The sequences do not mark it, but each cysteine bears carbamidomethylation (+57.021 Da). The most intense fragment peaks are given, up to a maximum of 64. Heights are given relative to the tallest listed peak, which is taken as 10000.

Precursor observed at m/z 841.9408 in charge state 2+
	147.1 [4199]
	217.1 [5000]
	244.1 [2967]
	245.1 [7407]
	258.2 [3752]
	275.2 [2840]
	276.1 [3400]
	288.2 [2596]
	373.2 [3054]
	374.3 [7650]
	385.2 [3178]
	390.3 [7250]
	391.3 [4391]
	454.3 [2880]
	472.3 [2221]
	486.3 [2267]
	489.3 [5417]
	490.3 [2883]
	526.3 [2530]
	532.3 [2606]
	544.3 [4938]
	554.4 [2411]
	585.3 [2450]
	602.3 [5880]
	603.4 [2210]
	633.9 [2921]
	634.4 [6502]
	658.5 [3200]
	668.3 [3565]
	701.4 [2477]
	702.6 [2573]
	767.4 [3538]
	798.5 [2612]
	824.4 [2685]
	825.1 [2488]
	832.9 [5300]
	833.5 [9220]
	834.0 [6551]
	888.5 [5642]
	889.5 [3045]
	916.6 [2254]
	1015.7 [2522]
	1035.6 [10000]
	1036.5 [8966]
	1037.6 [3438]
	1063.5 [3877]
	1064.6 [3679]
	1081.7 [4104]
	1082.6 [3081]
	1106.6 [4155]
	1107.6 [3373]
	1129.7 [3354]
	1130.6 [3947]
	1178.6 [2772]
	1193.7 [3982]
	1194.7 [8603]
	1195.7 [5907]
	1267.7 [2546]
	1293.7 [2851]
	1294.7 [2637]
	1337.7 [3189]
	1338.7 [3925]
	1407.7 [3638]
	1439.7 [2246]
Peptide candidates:
1. STLDHNVNTVLVNEK | 99%
Mods: none; Elemental formula: C71H119N21O26; Theoretical neutral mass: 1681.8635 Da; Mass error: +2.1 ppm; Intensity explained: 39%; Organism: Nitrosopumilus maritimus; Residues whose order the peaks leave open: T2-D4, N8-T9
Assignments: {"y1": 147.1, "y2": 276.1, "y3": 390.3, "y4-NH3": 472.3, "y4": 489.3, "a5": 526.3, "b5": 554.4, "y5-NH3": 585.3, "y5": 602.3, "y5 isotope": 603.4, "y11++": 633.9, "b6": 668.3, "y6": 701.4, "b7": 767.4, "y14++": 798.5, "prec-H2O++": 832.9, "y8": 916.6, "y9": 1015.7, "b10-H2O": 1063.5, "b10": 1081.7, "b10 isotope": 1082.6, "y10": 1129.7, "b11": 1194.7, "b11 isotope": 1195.7, "b12": 1293.7, "b12 isotope": 1294.7, "b13": 1407.7}

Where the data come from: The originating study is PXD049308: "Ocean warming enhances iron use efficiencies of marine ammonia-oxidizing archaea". Sample source (organism): Nitrosopumilus maritimus SCM1. The protein sample was treated with trypsin for digestion. The mass spectrometer used for acquisition was Orbitrap Fusion. Fragment m/z values are accurate only to about 0.5.